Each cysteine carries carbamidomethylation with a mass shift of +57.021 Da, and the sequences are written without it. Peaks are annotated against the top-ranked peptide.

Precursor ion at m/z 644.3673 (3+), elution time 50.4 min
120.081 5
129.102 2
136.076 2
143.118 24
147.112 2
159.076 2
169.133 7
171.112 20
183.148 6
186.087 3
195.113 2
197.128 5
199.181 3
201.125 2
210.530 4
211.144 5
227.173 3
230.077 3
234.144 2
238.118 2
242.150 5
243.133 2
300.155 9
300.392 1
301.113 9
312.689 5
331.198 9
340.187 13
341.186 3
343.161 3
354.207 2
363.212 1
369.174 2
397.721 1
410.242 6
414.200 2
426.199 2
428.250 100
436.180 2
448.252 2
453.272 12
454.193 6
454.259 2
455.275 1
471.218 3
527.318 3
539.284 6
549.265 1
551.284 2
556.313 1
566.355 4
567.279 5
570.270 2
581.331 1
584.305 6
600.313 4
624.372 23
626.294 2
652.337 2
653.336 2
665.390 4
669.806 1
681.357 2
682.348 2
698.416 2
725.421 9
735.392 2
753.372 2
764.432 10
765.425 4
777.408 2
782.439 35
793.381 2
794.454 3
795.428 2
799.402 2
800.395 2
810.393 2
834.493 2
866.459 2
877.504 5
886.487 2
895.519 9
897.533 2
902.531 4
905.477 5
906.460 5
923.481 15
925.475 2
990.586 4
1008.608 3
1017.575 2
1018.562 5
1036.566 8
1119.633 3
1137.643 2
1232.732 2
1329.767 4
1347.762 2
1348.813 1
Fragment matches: 147.112 is y1+; 234.144 is y2+; 331.198 is y3+; 428.250 is y4+; 527.318 is y5+; 624.372 is y6+; 312.689 is y6++; 725.421 is y7+; 363.212 is y7++; 782.439 is y8+; 895.519 is y9+; 1008.608 is y10+; 1137.643 is y11+; 171.112 is b2+; 242.150 is b3+; 471.218 is b5+; 584.305 is b6+; 681.357 is b7+; 923.481 is b9+; 1036.566 is b10+; 129.102 is y1-H2O+; 410.242 is y4-H2O+; 354.207 is y7-H2O++; 764.432 is y8-H2O+; 877.504 is y9-H2O+; 990.586 is y10-H2O+; 1119.633 is y11-H2O+; 1232.732 is y12-H2O+; 1329.767 is y13-H2O+; 665.390 is y13-H2O++; 454.193 is b5-NH3+; 567.279 is b6-NH3+; 777.408 is b8-NH3+; 905.477 is b9-H2O+; 906.460 is b9-NH3+; 1018.562 is b10-H2O+; 143.118 is a2+; 159.076 is int. GT; 169.133 is int. PV-CO; 183.148 is int. LP-CO; 186.087 is int. AN; 195.113 is int. PP; 197.128 is int. PV; 199.181 is int. LI-CO; 211.144 is int. LP; 227.173 is int. LI; 230.077 is int. ND; 243.133 is int. LE; 301.113 is int. AND; 340.187 is int. PLE; 343.161 is int. NDL; 414.200 is int. LAND; 453.272 is int. LPLE; 566.355 is int. PLELI
Putative peptide: GLANDLPLELIGTPVPPSK
Posterior probability: 0.99
Close rivals: -
Molecular formula: C88H147N21O27 | Precursor error: +1.3 ppm | Matched intensity: 80%

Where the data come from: Organism(s): Arabidopsis thaliana. Experimental condition: strain: Col-0; genotype: wild type; material: thylakoid stroma lamellae fraction. Proteolysis was carried out with trypsin. Setup: Q Exactive, HCD.